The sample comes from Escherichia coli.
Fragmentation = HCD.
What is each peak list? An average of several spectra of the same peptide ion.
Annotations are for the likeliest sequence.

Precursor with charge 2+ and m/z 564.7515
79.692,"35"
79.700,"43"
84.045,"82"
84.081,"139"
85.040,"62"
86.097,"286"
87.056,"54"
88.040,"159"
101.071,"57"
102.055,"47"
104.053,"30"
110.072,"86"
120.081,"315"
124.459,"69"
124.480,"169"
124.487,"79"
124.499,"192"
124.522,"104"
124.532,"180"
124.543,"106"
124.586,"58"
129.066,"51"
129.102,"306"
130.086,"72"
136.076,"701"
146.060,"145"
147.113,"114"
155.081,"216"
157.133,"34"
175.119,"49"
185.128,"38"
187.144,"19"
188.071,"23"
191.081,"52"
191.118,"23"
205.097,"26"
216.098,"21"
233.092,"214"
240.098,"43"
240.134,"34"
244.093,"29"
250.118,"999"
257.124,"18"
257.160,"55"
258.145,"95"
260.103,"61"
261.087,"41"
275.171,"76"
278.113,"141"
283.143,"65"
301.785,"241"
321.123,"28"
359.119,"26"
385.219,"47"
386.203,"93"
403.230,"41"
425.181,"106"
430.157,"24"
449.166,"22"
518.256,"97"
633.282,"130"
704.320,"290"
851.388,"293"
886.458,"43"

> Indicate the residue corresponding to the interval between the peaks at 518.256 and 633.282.
The observed gap, 115.026, agrees with the residue mass of aspartate (D), 115.027.

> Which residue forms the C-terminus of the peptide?
Lysine, i.e. K.

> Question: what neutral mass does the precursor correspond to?
The calculation (m/z − 1.00728) × 2 returns 1127.488 Da.

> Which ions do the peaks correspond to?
{"147.113": "y1+ +K", "275.171": "y2+ +Q", "403.230": "y3+ +Q", "518.256": "y4+ +D", "633.282": "y5+ +D", "704.320": "y6+ +A", "851.388": "y7+ +F", "278.113": "b2+ +NY", "425.181": "b3+ +F", "129.102": "y1-H2O+", "130.086": "y1-NH3+", "257.160": "y2-H2O+", "258.145": "y2-NH3+", "385.219": "y3-H2O+", "386.203": "y3-NH3+", "260.103": "b2-H2O+", "261.087": "b2-NH3+", "87.056": "a1+", "250.118": "a2+", "216.098": "DQ-CO internal", "244.093": "DQ internal", "257.124": "QQ internal", "359.119": "DDQ internal", "430.157": "ADDQ internal", "449.166": "FADD internal", "84.045": "imm(Q-NH3)", "84.081": "imm(K-NH3)", "88.040": "imm(D)", "101.071": "imm(Q)", "120.081": "imm(F)", "136.076": "imm(Y)"}

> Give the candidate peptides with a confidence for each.
NYFADDQQK 99%

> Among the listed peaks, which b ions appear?
b2 and b3.

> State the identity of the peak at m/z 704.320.
The peak at m/z 704.320 belongs to y6+, i.e. the last 6 residues (ADDQQK), charge 1+.